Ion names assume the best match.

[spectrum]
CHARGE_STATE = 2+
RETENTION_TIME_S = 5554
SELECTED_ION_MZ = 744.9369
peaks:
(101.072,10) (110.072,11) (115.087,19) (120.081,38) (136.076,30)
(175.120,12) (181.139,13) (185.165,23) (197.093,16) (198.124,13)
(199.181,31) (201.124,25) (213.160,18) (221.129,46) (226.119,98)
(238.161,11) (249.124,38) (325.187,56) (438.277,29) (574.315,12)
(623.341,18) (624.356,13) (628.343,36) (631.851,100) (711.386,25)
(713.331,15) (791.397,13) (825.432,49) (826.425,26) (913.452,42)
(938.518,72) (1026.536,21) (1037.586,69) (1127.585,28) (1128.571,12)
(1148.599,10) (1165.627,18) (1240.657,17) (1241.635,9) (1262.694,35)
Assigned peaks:
- y1, 181.139
- y2, 238.161
- y4, 438.277
- y5, 624.356
- y6, 711.386
- y7, 825.432
- y8, 938.518
- y9, 1037.586
- y11, 1262.694
- y11 2+, 631.851
- y10-H2O 2+, 574.315
- y11-NH3 2+, 623.341
- a2, 199.181
- internal VL-CO, 185.165
- internal PQ-CO, 198.124
- internal SI, 201.124
- internal VL, 213.160
- internal PQ, 226.119
- internal PQV, 325.187
- imm Q, 101.072
Shortlist:
* LLPQVLNSWSIGR(+6) (99%)
Calculated mass: 1487.8556 Da
Precursor mass error: +2.5 ppm
Cleavages seen: 9 of 12
Protein: Proline-, glutamic acid- and leucine-rich protein 1 (PELP1, Q8IZL8)
Organism: Homo sapiens
Measured neutral mass: 1487.859 Da

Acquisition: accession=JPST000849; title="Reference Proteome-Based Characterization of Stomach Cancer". Sample source (organism): Homo sapiens. Sample details: strain: SNU-1; material: cells; health: stomach cancer; fraction: fraction 7. Protease: trypsin. Peptides were fragmented with HCD and the spectra were recorded on Q Exactive.